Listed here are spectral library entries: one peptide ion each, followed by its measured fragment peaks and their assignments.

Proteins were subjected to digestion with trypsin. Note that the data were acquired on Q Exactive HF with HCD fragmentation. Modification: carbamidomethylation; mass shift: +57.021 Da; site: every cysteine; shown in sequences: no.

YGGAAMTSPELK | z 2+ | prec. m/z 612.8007
101.071 (70)
119.049 (54)
129.102 (87) "y1-H2O"
130.086 (80) "y1-NH3"
136.076 (1000) "Imm-Y"
147.113 (75) "y1"
172.072 (102)
175.119 (164)
186.087 (64) "internal GGA"
193.097 (89) "a2"
201.124 (91)
221.092 (263) "b2"
227.103 (102) "internal PE"
229.130 (70)
256.144 (64)
257.125 (112) "internal GGAA"
260.197 (130) "y2"
270.073 (82)
278.113 (442) "b3"
287.099 (302)
304.129 (61)
321.156 (169) "a4"
340.187 (114) "internal PEL"
349.150 (94) "b4"
355.161 (75)
375.167 (79) "internal AAMT"
387.199 (55)
392.193 (92)
444.220 (242)
486.293 (373) "y4"
573.326 (161) "y5"
607.284 (446)
674.374 (246) "y6"
692.299 (88)
805.412 (320) "y7"
807.343 (244)
876.450 (339) "y8"
947.485 (57) "y9"
1004.507 (143) "y10"
1061.531 (226) "y11"
Reliability: 0.99

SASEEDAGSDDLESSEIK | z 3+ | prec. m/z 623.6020
102.056 (189) "Imm-E"
129.103 (727) "y1-H2O"
130.087 (236) "y1-NH3"
131.082 (823) "a2"
147.113 (427) "y1"
159.077 (407) "b2"
175.119 (180)
185.056 (99) "internal SD-H2O"
189.087 (203) "internal SE-CO"
199.071 (182) "internal SE-H2O"
201.123 (207)
203.067 (127) "internal SD"
217.082 (346) "internal SE"
230.150 (133)
246.109 (101) "b3"
260.197 (451) "y2"
286.104 (174) "internal ESS-H2O"
304.115 (163) "internal ESS"
346.125 (118) "internal SEE"
357.141 (123) "b4-H2O"
375.115 (123) "internal GSDD"
389.239 (107) "y3"
415.146 (136)
433.157 (154) "internal ESSE"
461.152 (127) "internal SEED"
476.271 (309) "y4"
485.560 (170)
486.185 (98) "b5-H2O"
563.304 (834) "y5"
605.836 (133)
619.221 (182) "b6"
674.336 (279) "y6-H2O"
692.347 (1000) "y6"
705.385 (506)
705.886 (985)
805.432 (315) "y7"
920.459 (238) "y8"
1035.483 (151) "y9"
1064.364 (148) "b11"
1179.535 (115) "y11"
Reliability: 0.99